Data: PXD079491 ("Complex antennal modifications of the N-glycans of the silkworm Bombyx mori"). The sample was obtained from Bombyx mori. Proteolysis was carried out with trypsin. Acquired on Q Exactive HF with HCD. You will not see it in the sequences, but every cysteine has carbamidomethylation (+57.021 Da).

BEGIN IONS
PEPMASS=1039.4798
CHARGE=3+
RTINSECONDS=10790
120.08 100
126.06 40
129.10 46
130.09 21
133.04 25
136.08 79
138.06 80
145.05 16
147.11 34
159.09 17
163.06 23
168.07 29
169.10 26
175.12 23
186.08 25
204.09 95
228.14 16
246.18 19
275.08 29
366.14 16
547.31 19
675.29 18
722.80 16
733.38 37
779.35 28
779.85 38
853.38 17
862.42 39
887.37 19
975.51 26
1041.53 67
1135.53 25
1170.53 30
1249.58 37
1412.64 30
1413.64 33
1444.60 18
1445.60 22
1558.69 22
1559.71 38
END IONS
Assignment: N(+0.98)GFFAHPDPSVCNIFYNCIEGEATEVK
Estimated probability: 0.85
Other contenders: n/a
Elemental formula: C138H198N34O45S2 | Theoretical neutral mass: 3115.3692 Da | Mass error: +15.5 ppm | Explained intensity: 65% | Cleavages seen: 14 of 26 | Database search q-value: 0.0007 | Source protein: Chitin-binding type-2 domain-containing protein (101739926, A0A8R2AIH9) | Position in protein: 92-118 | Species: Bombyx mori | Observed mass: 3115.418 Da | Residues the ladder does not order: N1-H6, P7-D8, P9-V11, C12-N13, G21-E22, A23-E25
Ion assignments: 147.11: y1; 246.18: y2; 547.31: y5; 733.38: y7; 862.42: y8; 975.51: y9; 1135.53: y10; 1249.58: y11; 1412.64: y12; 1559.71: y13; 675.29: b6; 887.37: b8; 1170.53: b11; 1444.60: b13; 722.80: b13^2+; 779.35: b14^2+; 129.10: y1-H2O; 130.09: y1-NH3; 1558.69: prec^2+; 228.14: internal NI; 275.08: internal CN; 120.08: imm. F; 133.04: imm. C(cam); 136.08: imm. Y; 779.85: b14^2+ iso1; 1413.64: y12 iso1; 1445.60: b13 iso1